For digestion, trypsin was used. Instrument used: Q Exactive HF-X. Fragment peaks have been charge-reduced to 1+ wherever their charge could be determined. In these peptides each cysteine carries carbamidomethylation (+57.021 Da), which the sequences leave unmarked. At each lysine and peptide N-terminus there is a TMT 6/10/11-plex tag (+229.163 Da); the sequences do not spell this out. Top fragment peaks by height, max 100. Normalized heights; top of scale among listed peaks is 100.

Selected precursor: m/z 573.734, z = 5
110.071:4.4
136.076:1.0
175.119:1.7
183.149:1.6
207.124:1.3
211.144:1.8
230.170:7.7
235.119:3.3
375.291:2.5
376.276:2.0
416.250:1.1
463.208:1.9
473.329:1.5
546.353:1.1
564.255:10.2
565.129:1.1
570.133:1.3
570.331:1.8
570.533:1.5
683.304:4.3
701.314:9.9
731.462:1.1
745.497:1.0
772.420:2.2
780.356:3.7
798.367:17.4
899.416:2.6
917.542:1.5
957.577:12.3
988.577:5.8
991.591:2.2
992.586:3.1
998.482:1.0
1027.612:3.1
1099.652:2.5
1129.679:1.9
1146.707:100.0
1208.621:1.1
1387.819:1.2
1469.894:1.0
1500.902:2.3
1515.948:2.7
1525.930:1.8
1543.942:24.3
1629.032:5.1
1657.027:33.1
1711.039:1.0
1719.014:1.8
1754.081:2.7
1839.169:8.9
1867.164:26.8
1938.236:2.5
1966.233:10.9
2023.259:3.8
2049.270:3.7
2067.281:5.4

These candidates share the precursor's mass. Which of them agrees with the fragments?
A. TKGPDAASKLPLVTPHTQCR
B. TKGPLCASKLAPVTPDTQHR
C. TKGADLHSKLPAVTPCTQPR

A, which is TKGPDAASKLPLVTPHTQCR. Match counts for b and y ions: 17 for A, 2 for B and 2 for C.

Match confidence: confident, 99%
Ions assigned: 110.071 (Imm-H), 175.119 (y1+), 183.149 (int(LP-CO)), 207.124 (int(PH-CO)), 211.144 (int(LP)), 230.170 (whole tag), 235.119 (int(PH)), 463.208 (y3+), 564.255 (y4+), 570.133 (precursor-H2O^5), 570.331 (precursor-NH3^5), 570.533 (precursor-NH3^5 isotope), 683.304 (y5-H2O+), 701.314 (y5+), 745.497 (b3+), 780.356 (y6-H2O+), 798.367 (y6+), 899.416 (y7+), 957.577 (b5+), 998.482 (y8+), 1099.652 (b7+), 1208.621 (y10+), 1515.948 (a9+), 1525.930 (b9-H2O+), 1543.942 (b9+), 1629.032 (a10+), 1657.027 (b10+), 1754.081 (b11+), 1839.169 (a12+), 1867.164 (b12+), 1938.236 (a13+), 1966.233 (b13+), 2049.270 (b14-H2O+), 2067.281 (b14+)